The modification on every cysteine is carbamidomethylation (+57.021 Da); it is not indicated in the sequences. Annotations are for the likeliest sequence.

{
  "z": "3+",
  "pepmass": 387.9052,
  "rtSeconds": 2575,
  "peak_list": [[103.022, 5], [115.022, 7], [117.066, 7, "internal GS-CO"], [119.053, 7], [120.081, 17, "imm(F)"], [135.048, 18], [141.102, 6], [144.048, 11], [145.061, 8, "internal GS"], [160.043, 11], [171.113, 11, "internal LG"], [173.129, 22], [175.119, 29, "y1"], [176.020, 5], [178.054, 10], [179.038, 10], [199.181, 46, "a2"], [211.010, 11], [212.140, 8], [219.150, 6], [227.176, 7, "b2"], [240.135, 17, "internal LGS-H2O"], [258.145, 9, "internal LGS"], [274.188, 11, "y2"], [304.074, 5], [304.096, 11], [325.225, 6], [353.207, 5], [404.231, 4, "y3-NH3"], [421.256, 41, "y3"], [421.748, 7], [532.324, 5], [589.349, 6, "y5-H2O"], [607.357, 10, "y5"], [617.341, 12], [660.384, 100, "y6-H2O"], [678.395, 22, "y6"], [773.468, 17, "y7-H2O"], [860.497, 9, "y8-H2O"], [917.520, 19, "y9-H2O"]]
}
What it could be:
1. LLGSLASVFVR (confidence 0.99)
Mods: none
Elemental formula: C54H92N14O14
Monoisotopic mass: 1160.6917 Da
Mass error: +1.7 ppm
Share of listed intensity explained: 68%
Backbone bonds with an ion: 6 of 10
From protein: Histone deacetylase 4 (HDAC4, P56524)
Species: Homo sapiens
Residues the ladder does not order: G3-L5, S7-V8

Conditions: Taxon: Homo sapiens. Sample conditions: strain: SK-LMS-1; material: cell lysate; genotype: HDAC4-GFP expression; treatment: HDAC4-GFP pull-down (GFP-Trap beads); extract: immunoprecipitate, in-gel trypsin digest; method: nano LC-MS/MS, Top20 data-dependent acquisition. Protease for the digest: trypsin. For these spectra the fragmentation method was HCD.